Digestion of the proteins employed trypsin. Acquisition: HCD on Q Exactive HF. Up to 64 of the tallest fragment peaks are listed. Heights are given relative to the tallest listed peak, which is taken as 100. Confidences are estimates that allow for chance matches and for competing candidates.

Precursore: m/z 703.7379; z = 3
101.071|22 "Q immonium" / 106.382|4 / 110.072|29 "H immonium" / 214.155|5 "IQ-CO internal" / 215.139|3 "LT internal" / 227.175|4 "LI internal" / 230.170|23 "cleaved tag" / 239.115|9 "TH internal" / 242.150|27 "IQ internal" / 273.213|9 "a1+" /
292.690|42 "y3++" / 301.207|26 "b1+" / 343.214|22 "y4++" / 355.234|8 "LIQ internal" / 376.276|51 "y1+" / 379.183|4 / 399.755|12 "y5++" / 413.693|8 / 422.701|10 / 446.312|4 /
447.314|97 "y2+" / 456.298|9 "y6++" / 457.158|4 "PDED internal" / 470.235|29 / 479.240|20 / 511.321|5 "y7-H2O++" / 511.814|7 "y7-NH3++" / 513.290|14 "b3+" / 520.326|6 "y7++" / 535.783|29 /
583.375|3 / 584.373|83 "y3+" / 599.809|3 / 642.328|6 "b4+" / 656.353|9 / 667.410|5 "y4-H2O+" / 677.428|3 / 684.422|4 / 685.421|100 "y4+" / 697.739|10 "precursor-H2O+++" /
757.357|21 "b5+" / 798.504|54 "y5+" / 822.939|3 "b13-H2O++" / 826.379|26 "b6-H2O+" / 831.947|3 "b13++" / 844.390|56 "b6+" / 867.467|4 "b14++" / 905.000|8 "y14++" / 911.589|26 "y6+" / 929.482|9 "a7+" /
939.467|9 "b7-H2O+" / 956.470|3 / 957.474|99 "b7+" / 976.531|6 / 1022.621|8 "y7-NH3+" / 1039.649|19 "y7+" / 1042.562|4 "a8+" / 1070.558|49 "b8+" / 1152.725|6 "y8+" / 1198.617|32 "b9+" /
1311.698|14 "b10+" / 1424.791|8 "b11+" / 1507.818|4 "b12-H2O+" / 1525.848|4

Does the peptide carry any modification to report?
Yes, the following: a TMT 6/10/11-plex tag on the N-terminus and a TMT 6/10/11-plex tag on K15.

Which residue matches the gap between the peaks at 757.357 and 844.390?
Taking the difference yields 87.033, in agreement with serine (S), residue mass 87.032.

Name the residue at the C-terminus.
That is lysine (K).

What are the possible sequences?
[TMT6plex]-APDEDSLIQLLTHAK[TMT6plex]
Estimated probability: 99%